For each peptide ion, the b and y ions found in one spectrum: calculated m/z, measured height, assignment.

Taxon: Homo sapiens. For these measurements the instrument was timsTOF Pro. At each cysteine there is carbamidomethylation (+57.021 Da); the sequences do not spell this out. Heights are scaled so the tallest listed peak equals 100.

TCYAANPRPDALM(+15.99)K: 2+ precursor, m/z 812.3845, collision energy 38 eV
262.086 : 100 <b2+>
294.148 : 98 <y2+>
407.232 : 73 <y3+>
425.149 : 84 <b3+>
478.269 : 30 <y4+>
496.186 : 58 <b4+>
567.223 : 46 <b5+>
681.266 : 92 <b6+>
778.319 : 33 <b7+>
943.503 : 12 <y8+>
1057.546 : 43 <y9+>
1128.583 : 49 <y10+>
1199.620 : 12 <y11+>

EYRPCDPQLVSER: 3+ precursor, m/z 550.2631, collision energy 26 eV
304.162 : 49 <y2+>
391.194 : 35 <y3+>
414.732 : 31 <y7++>
449.214 : 32 <b3+>
459.692 : 43 <b7++>
472.246 : 25 <y8++>
490.262 : 64 <y4+>
523.722 : 39 <b8++>
546.267 : 25 <b4+>
603.346 : 100 <y5+>
678.838 : 45 <y11++>
706.298 : 27 <b5+>
731.405 : 26 <y6+>
760.370 : 28 <y12++>
821.325 : 59 <b6+>
828.457 : 34 <y7+>
918.377 : 12 <b7+>
1046.436 : 22 <b8+>

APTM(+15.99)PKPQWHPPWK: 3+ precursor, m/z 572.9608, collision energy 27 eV
270.145 : 35 <b3+>
417.180 : 78 <b4+>
430.245 : 39 <y3+>
527.298 : 75 <y4+>
595.792 : 71 <b10++>
650.851 : 40 <y10++>
664.357 : 46 <y5+>
724.369 : 100 <y11++>
774.893 : 31 <y12++>
823.419 : 99 <y13++>
1075.547 : 25 <y8+>

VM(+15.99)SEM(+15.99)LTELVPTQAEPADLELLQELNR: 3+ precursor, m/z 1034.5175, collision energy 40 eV
289.162 : 40 <y2+>
402.246 : 24 <y3+>
443.261 : 28 <y7++>
463.186 : 35 <b4+>
531.289 : 31 <y4+>
610.221 : 27 <b5+>
659.347 : 33 <y5+>
705.883 : 59 <y12++>
723.305 : 9 <b6+>
770.404 : 23 <y13++>
772.431 : 25 <y6+>
805.923 : 5 <y14++>
824.353 : 21 <b7+>
869.952 : 37 <y15++>
885.515 : 32 <y7+>
953.395 : 44 <b8+>
969.002 : 100 <y17++>
1014.558 : 32 <y8+>
1018.537 : 24 <y18++>
1066.479 : 23 <b9+>
1075.079 : 15 <y19++>
1165.548 : 28 <b10+>
1190.124 : 21 <y21++>
1242.669 : 18 <y10+>
1313.706 : 16 <y11+>
1410.759 : 13 <y12+>
1491.707 : 5 <b13+>
1539.801 : 17 <y13+>
1691.787 : 5 <b15+>

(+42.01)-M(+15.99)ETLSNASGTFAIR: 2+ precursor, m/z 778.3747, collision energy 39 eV
288.203 : 34 <y2+>
319.096 : 86 <b2+>
420.144 : 47 <b3+>
506.309 : 59 <y4+>
664.378 : 100 <y6+>
751.410 : 97 <y7+>
805.340 : 77 <b7+>
822.447 : 57 <y8+>
936.490 : 47 <y9+>
1023.522 : 60 <y10+>
1136.606 : 11 <y11+>

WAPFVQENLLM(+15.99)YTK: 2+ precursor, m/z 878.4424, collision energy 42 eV
248.160 : 43 <y2+>
258.124 : 66 <b2+>
355.176 : 63 <b3+>
411.224 : 66 <y3+>
502.245 : 60 <b4+>
558.259 : 51 <y4+>
601.313 : 100 <b5+>
671.343 : 70 <y5+>
729.372 : 24 <b6+>
784.427 : 41 <y6+>
898.470 : 64 <y7+>
972.457 : 43 <b8+>
1027.513 : 45 <y8+>
1085.542 : 22 <b9+>
1155.571 : 93 <y9+>
1254.640 : 48 <y10+>
1401.708 : 11 <y11+>
1498.761 : 30 <y12+>

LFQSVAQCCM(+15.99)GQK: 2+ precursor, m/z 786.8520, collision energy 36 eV
261.160 : 79 <b2+>
332.193 : 24 <y3+>
389.218 : 55 <b3+>
476.250 : 55 <b4+>
479.228 : 80 <y4+>
575.319 : 19 <b5+>
639.259 : 21 <y5+>
646.356 : 43 <b6+>
774.414 : 32 <b7+>
799.290 : 83 <y6+>
927.348 : 60 <y7+>
934.445 : 27 <b8+>
998.385 : 100 <y8+>
1094.476 : 20 <b9+>
1097.454 : 43 <y9+>
1184.486 : 17 <y10+>
1312.544 : 16 <y11+>
1426.591 : 35 <b12+>

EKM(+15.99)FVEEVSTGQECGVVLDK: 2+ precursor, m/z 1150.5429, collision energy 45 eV
262.140 : 36 <y2+>
474.292 : 36 <y4+>
552.249 : 19 <b4+>
630.382 : 79 <y6+>
651.317 : 100 <b5+>
909.402 : 16 <b7+>
919.455 : 43 <y8+>
1008.471 : 36 <b8+>
1095.503 : 35 <b9+>
1104.535 : 46 <y10+>
1292.615 : 52 <y12+>
1391.683 : 33 <y13+>

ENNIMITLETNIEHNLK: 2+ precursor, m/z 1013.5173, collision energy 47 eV
244.093 : 60 <b2+>
358.136 : 39 <b3+>
374.240 : 17 <y3+>
471.220 : 56 <b4+>
511.299 : 100 <y4+>
602.260 : 72 <b5+>
640.341 : 36 <y5+>
715.344 : 73 <b6+>
753.425 : 28 <y6+>
816.392 : 35 <b7+>
867.468 : 51 <y7+>
929.476 : 15 <b8+>
968.516 : 81 <y8+>
1058.519 : 30 <b9+>
1097.559 : 42 <y9+>
1159.566 : 21 <b10+>
1210.643 : 19 <y10+>
1311.690 : 54 <y11+>
1424.774 : 35 <y12+>
1555.815 : 11 <y13+>

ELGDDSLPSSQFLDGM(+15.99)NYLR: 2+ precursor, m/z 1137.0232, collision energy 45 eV
415.182 : 34 <b4+>
451.266 : 88 <y3+>
530.209 : 56 <b5+>
565.309 : 96 <y4+>
617.241 : 60 <b6+>
730.325 : 100 <b7+>
769.366 : 60 <y6+>
827.378 : 38 <b8+>
884.393 : 70 <y7+>
914.410 : 32 <b9+>
997.477 : 59 <y8+>
1129.501 : 14 <b11+>
1276.569 : 12 <b12+>
1389.653 : 40 <b13+>
1543.721 : 14 <y13+>

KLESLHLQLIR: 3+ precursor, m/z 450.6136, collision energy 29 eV
288.203 : 16 <y2+>
354.706 : 17 <b6++>
371.229 : 14 <b3+>
390.248 : 37 <y6++>
401.287 : 50 <y3+>
411.248 : 9 <b7++>
458.261 : 8 <b4+>
490.306 : 20 <y8++>
529.346 : 100 <y4+>
554.827 : 18 <y9++>
571.345 : 21 <b5+>
611.369 : 18 <y10++>
642.430 : 90 <y5+>
708.404 : 17 <b6+>
779.489 : 72 <y6+>
821.488 : 30 <b7+>
892.573 : 7 <y7+>
979.605 : 16 <y8+>
1108.647 : 15 <y9+>